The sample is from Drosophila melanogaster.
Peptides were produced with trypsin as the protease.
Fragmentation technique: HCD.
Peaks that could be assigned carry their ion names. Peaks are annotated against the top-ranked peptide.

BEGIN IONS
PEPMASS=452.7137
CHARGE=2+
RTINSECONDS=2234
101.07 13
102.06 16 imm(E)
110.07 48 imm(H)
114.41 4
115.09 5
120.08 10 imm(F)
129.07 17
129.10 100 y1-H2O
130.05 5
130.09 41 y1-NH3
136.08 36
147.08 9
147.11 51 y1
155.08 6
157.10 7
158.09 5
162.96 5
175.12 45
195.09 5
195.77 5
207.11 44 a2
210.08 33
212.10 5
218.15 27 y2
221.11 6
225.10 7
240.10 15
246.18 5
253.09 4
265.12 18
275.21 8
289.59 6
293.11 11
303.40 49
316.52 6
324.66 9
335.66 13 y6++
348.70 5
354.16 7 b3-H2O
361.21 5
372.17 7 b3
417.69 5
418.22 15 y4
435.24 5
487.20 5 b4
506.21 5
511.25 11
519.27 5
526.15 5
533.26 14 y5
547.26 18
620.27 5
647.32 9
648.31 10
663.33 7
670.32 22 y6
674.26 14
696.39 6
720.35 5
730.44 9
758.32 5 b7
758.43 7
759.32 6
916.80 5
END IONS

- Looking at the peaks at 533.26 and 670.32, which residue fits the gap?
  The gap comes to 137.06. The residue that fits is histidine (H), residue mass 137.06.

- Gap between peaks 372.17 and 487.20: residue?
  A difference of 115.03 is observed; it matches aspartate (D), residue mass 115.03.

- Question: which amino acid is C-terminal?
  Lysine, i.e. K.

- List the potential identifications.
    SFHDAEAK | 98%

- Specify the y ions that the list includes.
  y1, y2, y4, y5 and y6.

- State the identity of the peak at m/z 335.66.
  m/z 335.66, ion y6++, the last 6 residues (HDAEAK), charge 2+.